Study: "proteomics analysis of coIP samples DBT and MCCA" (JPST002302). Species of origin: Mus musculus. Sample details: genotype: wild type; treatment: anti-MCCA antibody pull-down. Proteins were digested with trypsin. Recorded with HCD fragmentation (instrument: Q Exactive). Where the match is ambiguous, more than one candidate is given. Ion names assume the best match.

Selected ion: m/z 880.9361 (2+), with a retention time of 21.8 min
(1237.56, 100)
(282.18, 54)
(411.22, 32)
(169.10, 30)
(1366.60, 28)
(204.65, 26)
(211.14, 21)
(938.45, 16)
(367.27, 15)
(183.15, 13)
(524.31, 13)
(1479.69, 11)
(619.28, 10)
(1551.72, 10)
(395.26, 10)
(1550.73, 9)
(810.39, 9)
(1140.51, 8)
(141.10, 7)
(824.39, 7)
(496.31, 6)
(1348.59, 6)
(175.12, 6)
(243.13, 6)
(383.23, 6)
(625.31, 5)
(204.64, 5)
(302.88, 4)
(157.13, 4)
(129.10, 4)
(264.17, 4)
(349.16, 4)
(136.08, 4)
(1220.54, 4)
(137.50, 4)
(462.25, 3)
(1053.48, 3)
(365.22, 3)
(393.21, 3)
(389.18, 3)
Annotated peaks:
| m/z | ion |
|---|---|
| 175.12 | y1 |
| 349.16 | y2 |
| 462.25 | y3 |
| 625.31 | y4 |
| 810.39 | y6 |
| 938.45 | y7 |
| 1053.48 | y8 |
| 1140.51 | y9 |
| 1237.56 | y10 |
| 619.28 | y10(2+) |
| 1366.60 | y11 |
| 1479.69 | y12 |
| 1550.73 | y13 |
| 824.39 | y14(2+) |
| 211.14 | b2 |
| 282.18 | b3 |
| 395.26 | b4 |
| 524.31 | b5 |
| 1220.54 | y10-NH3 |
| 1348.59 | y11-H2O |
| 264.17 | b3-H2O |
| 183.15 | a2 |
| 367.27 | a4 |
| 496.31 | a5 |
| 141.10 | PA-CO internal |
| 169.10 | PA internal |
| 243.13 | IE internal |
| 411.22 | PAIE internal |
| 136.08 | immonium Y |
| 1551.72 | y13 M+1 |
Rank 1: LPAIEPSDQGQYLC(+71.04)R, probability 90%
Modified residues: propionamide on C14
Monoisotopic mass: 1759.8563 Da
Bond coverage: 13 of 14
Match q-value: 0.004
From protein: Basement membrane-specific heparan sulfate proteoglycan core protein (Hspg2, Q05793)
Location: 1919-1933
Species: Mus musculus
Precursor neutral mass: 1759.858 Da
Residues the ladder does not order: G10-Q11